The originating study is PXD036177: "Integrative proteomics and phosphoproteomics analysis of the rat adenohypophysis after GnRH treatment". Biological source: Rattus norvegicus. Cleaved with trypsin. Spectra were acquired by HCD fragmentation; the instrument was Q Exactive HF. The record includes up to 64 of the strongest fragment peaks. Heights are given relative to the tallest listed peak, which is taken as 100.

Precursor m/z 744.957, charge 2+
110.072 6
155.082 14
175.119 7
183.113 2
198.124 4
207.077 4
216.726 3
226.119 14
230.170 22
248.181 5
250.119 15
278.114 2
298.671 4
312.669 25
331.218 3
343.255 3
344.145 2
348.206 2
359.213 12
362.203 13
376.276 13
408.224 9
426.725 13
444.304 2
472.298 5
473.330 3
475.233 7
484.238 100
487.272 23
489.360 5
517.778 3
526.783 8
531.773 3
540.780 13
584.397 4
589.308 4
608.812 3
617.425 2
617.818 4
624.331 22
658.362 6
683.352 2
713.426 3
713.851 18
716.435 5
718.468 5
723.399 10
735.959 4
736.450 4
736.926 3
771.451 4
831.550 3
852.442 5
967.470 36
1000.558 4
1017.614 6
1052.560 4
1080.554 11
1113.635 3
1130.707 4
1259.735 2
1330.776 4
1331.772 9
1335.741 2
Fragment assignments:
230.170 cleaved tag
331.218 a1
359.213 b1
376.276 y1
444.304 a2
472.298 b2
489.360 y2
617.425 y3
658.362 b4
718.468 y4
735.959 prec-H2O(2+)
736.450 prec-NH3(2+)
771.451 b5
831.550 y5
1000.558 b7
1017.614 y7
1113.635 b8
1130.707 y8
Possible sequences:
1. [+229.1629]-EIGELTQLK[+229.1629]	0.99
Formula: C61[13C]8H119N13[15N]2O20
Theoretical neutral mass: 1487.8965 Da
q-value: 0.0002